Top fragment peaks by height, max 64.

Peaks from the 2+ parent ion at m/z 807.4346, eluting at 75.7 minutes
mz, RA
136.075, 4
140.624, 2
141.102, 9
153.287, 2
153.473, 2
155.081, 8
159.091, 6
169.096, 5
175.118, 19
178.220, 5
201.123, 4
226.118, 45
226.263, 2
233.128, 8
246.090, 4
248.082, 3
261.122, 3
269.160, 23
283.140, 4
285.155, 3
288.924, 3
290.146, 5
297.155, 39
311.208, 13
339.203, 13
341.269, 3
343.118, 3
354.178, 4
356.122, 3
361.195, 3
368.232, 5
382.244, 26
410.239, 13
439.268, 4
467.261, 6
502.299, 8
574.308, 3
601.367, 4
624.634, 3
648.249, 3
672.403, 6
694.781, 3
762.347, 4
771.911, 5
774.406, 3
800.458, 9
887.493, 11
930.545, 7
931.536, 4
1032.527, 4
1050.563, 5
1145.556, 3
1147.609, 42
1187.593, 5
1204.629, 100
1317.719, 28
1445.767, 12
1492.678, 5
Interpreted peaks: 1204.629 = y11, 226.118 = b3, 1147.609 = y10, 297.155 = b4, 1317.719 = y12, 382.244 = a5, 269.160 = a4, 175.118 = y1, 339.203 = int. PGAI, 410.239 = b5, 1445.767 = y14, 887.493 = y8, 141.102 = a2, 800.458 = y7, 502.299 = y4, 155.081 = int. PG, 233.128 = int. PY-CO, 672.403 = y6, 467.261 = b6, 290.146 = y2, 771.911 = y15++, 169.096 = b2, 1050.563 = y9, 1187.593 = y11-NH3, 439.268 = a6, 601.367 = y5, 136.075 = Imm-Y, 574.308 = y10++, 261.122 = int. PY
Peptide matches: {"APGAIGPYSQAVLVDR": "99%"}
PTMs: none | Formula: C72H116N20O22 | Calculated monoisotopic mass: 1612.8573 Da | Precursor mass error: -1.6 ppm | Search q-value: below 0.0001 | Protein's organism: Homo sapiens | Residues the ladder does not order: L13-V14

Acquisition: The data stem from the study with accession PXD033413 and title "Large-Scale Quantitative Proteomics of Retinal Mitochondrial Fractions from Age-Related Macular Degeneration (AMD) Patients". The sample comes from Homo sapiens. Sample conditions: material: retinal pigment epithelium, organelle-enriched fraction; clinical group: early AMD (Minnesota Grading System stage 2). Proteolysis was carried out with trypsin. Acquisition was done on Orbitrap Fusion Lumos.